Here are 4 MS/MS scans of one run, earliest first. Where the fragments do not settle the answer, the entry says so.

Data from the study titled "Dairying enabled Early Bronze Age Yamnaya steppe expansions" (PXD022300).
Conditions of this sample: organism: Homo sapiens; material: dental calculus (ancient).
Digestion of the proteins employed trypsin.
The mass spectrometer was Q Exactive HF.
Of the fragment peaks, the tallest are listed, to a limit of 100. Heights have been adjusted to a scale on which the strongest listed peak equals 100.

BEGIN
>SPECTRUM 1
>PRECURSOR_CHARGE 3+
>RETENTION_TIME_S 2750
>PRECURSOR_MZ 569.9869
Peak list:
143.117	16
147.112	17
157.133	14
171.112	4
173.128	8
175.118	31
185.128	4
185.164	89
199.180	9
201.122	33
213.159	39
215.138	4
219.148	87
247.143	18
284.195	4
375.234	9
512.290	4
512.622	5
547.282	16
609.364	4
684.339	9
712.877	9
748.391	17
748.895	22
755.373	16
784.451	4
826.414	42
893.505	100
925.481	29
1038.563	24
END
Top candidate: VLAGETVLVAAHGN[Deamidated]SLR
ID confidence: 0.98
Runners-up: none found
Formula: C74H126N22O24
Calculated monoisotopic mass: 1706.9315 Da
Order taken from the database: V1-L2, G4-V7, G13-N14, S15-L16
Peaks accounted for:
143.117  int VA-CO
157.133  int LA-CO
171.112  int VA
173.128  int TV-CO
175.118  y1
185.128  int LA
185.164  a2
201.122  int TV
213.159  b2
284.195  b3
375.234  y3
547.282  y5
684.339  y6
712.877  y14^2+
748.391  y15^2+
748.895  y15^2+ iso1
755.373  y7
826.414  y8
925.481  y9
1038.563  y10

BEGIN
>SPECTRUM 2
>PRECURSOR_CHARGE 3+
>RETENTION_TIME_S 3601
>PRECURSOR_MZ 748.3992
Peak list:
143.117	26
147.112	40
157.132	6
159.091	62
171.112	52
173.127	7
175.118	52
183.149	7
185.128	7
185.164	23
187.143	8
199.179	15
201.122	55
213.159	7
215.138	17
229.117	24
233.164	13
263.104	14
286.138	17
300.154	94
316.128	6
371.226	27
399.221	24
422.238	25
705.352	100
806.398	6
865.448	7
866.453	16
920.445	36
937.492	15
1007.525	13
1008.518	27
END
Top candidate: LGEVPIGGTAVGTGLNTPADFGAK picked at isotope +1
ID confidence: 0.90
Runners-up: none found
Formula: C99H160N26O33
Calculated monoisotopic mass: 2241.1641 Da
Order taken from the database: L1-G2, P5-L15, P18-D20, F21-A23
Peaks accounted for:
143.117  a2
147.112  y1
171.112  b2
201.122  y2-NH3
229.117  int EV
286.138  int GEV
300.154  b3
371.226  a4
399.221  b4
422.238  y4
705.352  y7
806.398  y8
920.445  y9

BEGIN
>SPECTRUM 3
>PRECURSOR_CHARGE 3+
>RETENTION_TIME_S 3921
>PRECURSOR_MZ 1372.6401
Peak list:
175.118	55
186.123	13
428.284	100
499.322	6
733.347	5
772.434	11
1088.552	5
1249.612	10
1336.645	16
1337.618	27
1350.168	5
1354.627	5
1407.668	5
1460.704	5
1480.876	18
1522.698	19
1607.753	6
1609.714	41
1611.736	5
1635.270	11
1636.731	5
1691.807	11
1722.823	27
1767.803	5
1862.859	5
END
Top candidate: NVDGTFVIGVNEEKYDPATMNIVSN[Deamidated]ASC[Carbamidomethyl]TTN[Deamidated]C[Carbamidomethyl]LAPLAK
ID confidence: 0.40
Runners-up: none found
Peaks accounted for:
186.123  a2
428.284  y4
499.322  y5
733.347  b7
772.434  y7
1249.612  y11
1336.645  y12
1407.668  y13
1522.698  y14
1609.714  y15

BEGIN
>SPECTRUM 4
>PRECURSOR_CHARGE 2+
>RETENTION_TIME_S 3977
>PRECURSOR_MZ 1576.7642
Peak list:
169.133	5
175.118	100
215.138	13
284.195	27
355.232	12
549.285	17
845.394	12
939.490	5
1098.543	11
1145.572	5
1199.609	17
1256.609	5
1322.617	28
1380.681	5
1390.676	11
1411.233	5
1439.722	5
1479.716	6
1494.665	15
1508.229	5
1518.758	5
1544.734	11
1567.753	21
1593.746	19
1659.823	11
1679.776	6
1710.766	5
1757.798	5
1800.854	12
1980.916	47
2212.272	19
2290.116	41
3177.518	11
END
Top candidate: GILAYTEDPIVSADIVGDSHSSIFDATETK picked at isotope +1
ID confidence: 0.60
Runners-up: none found
Peaks accounted for:
284.195  b3
355.232  b4
549.285  y5
845.394  b8-H2O
1322.617  y12
1494.665  y14
1567.753  parent-NH3^2+
1593.746  y15